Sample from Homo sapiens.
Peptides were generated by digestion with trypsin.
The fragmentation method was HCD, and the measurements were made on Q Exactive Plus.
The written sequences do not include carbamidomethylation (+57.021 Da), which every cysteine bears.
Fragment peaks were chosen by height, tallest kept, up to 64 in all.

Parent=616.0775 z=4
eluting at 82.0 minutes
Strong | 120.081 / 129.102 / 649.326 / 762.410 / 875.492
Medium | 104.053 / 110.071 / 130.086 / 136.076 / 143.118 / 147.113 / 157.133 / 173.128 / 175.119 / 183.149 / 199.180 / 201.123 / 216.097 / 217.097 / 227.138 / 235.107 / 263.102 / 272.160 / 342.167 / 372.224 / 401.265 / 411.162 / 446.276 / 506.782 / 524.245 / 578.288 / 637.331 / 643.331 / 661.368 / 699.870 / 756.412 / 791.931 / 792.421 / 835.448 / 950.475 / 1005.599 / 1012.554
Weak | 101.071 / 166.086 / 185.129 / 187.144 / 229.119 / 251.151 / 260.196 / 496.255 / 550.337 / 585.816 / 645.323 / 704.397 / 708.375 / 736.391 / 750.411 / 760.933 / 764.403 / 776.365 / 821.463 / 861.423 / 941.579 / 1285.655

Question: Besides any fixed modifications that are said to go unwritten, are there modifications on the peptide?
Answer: Nope.

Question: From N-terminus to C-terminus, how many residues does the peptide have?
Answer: Residues: 23.

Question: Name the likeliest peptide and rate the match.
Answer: KFAVSQMSALLDSAHLLASSTQR, secure

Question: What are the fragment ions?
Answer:
175.119	y1
578.288	y5
649.326	y6
762.410	y7
875.492	y8
1012.554	y9
506.782	y9++
585.816	y11++
1285.655	y12
643.331	y12++
699.870	y13++
756.412	y14++
791.931	y15++
835.448	y16++
446.276	b4
661.368	b6
950.475	b9
861.423	b8-H2O
637.331	b12-H2O++
157.133	AL-CO internal
185.129	AL internal
201.123	LD-CO internal
216.097	SQ internal
229.119	LD internal
251.151	HL internal
272.160	SAL internal
411.162	DSAH internal
101.071	Imm-Q
104.053	Imm-M
110.071	Imm-H
120.081	Imm-F

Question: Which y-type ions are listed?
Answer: y1, y5, y6, y7, y8, y9, y11, y12, y13, y14, y15 and y16.

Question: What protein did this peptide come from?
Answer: AP-3 complex subunit delta-1 (AP3D1, O14617), residues 453 to 475.

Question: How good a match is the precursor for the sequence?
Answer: The calculated m/z is 616.0771, so the error is +0.6 ppm.